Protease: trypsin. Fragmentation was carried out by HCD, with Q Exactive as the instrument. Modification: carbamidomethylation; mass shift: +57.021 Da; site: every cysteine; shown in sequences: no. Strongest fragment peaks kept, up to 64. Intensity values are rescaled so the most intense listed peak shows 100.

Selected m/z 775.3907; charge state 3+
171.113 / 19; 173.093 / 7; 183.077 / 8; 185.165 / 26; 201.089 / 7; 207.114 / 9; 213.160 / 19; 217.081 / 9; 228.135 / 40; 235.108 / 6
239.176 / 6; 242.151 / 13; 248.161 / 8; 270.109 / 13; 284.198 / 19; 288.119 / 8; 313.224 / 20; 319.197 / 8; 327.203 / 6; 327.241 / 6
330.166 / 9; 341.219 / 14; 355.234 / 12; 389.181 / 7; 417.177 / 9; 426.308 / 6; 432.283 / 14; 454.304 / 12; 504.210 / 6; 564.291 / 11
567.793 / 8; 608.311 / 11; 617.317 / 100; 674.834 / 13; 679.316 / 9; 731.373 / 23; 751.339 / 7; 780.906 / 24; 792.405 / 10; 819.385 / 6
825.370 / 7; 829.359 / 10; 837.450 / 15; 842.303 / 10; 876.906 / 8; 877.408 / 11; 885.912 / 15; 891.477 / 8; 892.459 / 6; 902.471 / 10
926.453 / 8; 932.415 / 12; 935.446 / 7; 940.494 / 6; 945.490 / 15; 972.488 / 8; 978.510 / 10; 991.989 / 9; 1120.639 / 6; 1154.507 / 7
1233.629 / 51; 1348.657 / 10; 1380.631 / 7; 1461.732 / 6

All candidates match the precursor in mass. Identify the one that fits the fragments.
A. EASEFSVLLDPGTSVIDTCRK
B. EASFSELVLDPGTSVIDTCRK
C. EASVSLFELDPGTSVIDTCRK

It is B, EASFSELVLDPGTSVIDTCRK. Matched b and y ions stand at 14 for A, 16 for B and 13 for C.

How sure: secure
Identified fragments:
a2: 173.093
b2-H2O: 183.077
internal LV-CO: 185.165
b2: 201.089
internal SF-CO: 207.114
internal LV: 213.160
internal SE: 217.081
internal SF: 235.108
b3-H2O: 270.109
b3: 288.119
internal SEL: 330.166
b4-H2O: 417.177
b5-H2O: 504.210
y4: 564.291
y11-H2O++: 608.311
y11++: 617.317
y12++: 674.834
y5: 679.316
y13++: 731.373
y14++: 780.906
y6: 792.405
y15++: 837.450
y7: 891.477
y17++: 945.490
y8: 978.510
y11: 1233.629
y12: 1348.657
y13: 1461.732